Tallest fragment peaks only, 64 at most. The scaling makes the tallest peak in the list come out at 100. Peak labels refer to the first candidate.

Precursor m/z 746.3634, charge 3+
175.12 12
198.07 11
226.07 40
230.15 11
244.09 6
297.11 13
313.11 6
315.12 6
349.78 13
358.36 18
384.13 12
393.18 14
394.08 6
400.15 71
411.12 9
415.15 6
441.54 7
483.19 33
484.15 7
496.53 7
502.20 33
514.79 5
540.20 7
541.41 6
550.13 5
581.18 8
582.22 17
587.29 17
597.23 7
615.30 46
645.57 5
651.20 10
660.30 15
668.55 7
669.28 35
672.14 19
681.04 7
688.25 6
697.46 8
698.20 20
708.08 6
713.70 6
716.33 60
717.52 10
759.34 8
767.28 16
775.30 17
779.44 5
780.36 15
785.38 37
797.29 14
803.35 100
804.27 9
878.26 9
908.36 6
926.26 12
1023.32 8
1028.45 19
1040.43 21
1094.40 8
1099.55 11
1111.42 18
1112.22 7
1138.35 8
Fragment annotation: 175.12 (y1), 384.13 (y6²⁺), 400.15 (y3), 415.15 (b2), 483.19 (y4-H3PO4), 502.20 (b3), 550.13 (b9²⁺), 581.18 (y4), 582.22 (y5-H3PO4), 587.29 (a4), 615.30 (b4), 660.30 (y11-H2O²⁺), 669.28 (y11²⁺ or y6-H3PO4), 672.14 (b11²⁺), 716.33 (b5), 717.52 (b5 isotope), 767.28 (y6), 779.44 (b13²⁺), 785.38 (b6-H2O), 797.29 (y7-H3PO4), 803.35 (b6), 804.27 (b6 isotope), 878.26 (y7-NH3), 1028.45 (b8), 1040.43 (y9-H3PO4), 1099.55 (b9), 1111.42 (y10-H3PO4), 1138.35 (y9)
Sequence: [TMT6plex]-QGSITSPQANEQSVT[Phospho]PQR
Confidence in the match: confident, 99%
Alternatives: -
Modified residues: a TMT 6/10/11-plex tag on the N-terminus and phosphorylation on T15 | Monoisotopic mass: 2236.0688 Da | Cleavages seen: 13 of 17 | From protein: Serine/arginine repetitive matrix protein 2 (SRRM2, Q9UQ35) | Taxon: Homo sapiens | Neutral mass: 2236.068 Da | Order not fixed by the main ion series: Q1-G2, P7-Q8, N10-E11, P16-Q17

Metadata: Taxon: Homo sapiens. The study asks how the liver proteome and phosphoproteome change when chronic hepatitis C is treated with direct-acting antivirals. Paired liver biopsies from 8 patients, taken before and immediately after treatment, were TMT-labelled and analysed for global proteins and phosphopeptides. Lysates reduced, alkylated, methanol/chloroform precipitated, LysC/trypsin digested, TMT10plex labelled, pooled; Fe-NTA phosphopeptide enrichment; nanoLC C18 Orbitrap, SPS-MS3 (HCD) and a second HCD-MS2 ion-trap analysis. Sample conditions: material: liver biopsy; clinical group: chronic hepatitis C virus infection; treatment: before and after direct-acting antiviral therapy mixed in TMT plex. Mass spectrometer used: Orbitrap Fusion. Fragment masses are of low resolution, good to about 0.5 m/z.